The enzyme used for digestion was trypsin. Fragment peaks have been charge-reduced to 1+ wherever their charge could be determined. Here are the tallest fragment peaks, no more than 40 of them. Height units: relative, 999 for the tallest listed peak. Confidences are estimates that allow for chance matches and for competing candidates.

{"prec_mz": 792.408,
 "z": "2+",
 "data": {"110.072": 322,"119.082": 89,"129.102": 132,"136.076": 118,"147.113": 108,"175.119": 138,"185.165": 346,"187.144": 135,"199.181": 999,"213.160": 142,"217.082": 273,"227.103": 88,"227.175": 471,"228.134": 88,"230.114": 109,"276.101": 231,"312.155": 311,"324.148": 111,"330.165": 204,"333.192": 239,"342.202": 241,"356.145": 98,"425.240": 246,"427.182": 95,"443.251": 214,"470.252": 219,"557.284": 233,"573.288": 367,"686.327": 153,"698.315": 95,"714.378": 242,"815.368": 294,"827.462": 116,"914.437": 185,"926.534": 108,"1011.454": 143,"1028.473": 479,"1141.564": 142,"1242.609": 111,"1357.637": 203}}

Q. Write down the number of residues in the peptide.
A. It has 13 residues.

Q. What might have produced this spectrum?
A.
  LLDTINVEESHWK: near certain

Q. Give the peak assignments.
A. immonium H 110.07, y_1-H2O 129.10, y_1 147.11, a_2 199.18, internal DT 217.08, b_2 227.18, internal IN 228.13, internal LDT-H2O 312.16, internal HW 324.15, internal LDT 330.17, y_2 333.19, b_3 342.20, b_4-H2O 425.24, b_4 443.25, y_3 470.25, y_4 557.28, y_5 686.33, y_6 815.37, y_7 914.44, y_8-NH3 1011.45, y_8 1028.47, y_9 1141.56, y_10 1242.61, y_11 1357.64